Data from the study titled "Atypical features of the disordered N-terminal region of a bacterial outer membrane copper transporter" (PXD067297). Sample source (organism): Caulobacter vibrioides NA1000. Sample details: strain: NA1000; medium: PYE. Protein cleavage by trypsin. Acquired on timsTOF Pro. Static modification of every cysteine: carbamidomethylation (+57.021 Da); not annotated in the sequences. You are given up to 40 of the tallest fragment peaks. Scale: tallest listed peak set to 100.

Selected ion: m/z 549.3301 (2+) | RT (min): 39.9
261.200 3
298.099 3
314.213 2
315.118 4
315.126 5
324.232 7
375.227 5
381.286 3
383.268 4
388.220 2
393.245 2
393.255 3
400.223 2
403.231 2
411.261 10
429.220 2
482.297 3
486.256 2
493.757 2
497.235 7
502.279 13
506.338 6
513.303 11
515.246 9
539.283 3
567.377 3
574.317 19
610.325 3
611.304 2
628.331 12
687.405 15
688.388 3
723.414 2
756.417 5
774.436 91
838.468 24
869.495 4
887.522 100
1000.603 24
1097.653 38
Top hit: PLISLAQDIK
Reliability: 0.99
Modifications: none; Theoretical neutral mass: 1096.6492 Da; Cleavages seen: 7 of 9; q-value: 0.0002; Protein's organism: Caulobacter vibrioides; Observed mass: 1096.646 Da; Order not shown by the fragments: A6-Q7, I9-K10
Ion assignments: 887.522 y8; 774.436 y7; 1097.653 precursor; 1000.603 y9; 838.468 b8; 574.317 y5; 687.405 y6; 411.261 b4; 324.232 b3; 506.338 b5-H2O; 375.227 y3; 383.268 a4; 486.256 y4-NH3